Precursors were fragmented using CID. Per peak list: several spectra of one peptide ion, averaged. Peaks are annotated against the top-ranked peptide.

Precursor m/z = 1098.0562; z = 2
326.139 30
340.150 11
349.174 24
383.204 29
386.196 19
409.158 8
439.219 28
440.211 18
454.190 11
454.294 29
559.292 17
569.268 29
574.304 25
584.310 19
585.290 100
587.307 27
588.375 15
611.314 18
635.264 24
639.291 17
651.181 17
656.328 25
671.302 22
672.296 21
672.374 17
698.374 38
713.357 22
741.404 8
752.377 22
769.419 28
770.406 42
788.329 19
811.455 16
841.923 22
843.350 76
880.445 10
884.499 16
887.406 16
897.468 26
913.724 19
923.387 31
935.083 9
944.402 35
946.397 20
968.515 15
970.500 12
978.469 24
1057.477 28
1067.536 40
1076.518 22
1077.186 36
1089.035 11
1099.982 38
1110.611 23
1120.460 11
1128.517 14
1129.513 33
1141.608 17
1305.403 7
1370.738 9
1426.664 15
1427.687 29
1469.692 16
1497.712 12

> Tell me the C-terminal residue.
K (lysine).

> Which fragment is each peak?
y3 349.174 | y7 671.302 | y9 843.350 | y10 944.402 | y11 1057.477 | y12 1128.517 | y16 1426.664 | y17 1497.712 | b4 386.196 | b7 585.290 | b8 698.374 | b9 769.419 | b11 897.468 | b12 968.515 | b5-18 439.219 | b5-17 440.211 | b9-17 752.377 | b11-17 880.445 | precursor-18^2 1089.035

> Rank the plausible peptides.
1) NSAIAGAIAGAAVALTGDAGGHSDK | 99%

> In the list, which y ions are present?
y3, y7, y9, y10, y11, y12, y16 and y17.

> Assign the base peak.
The signal at m/z 585.290 corresponds to b7, namely the first 7 residues (NSAIAGA), charge 1+.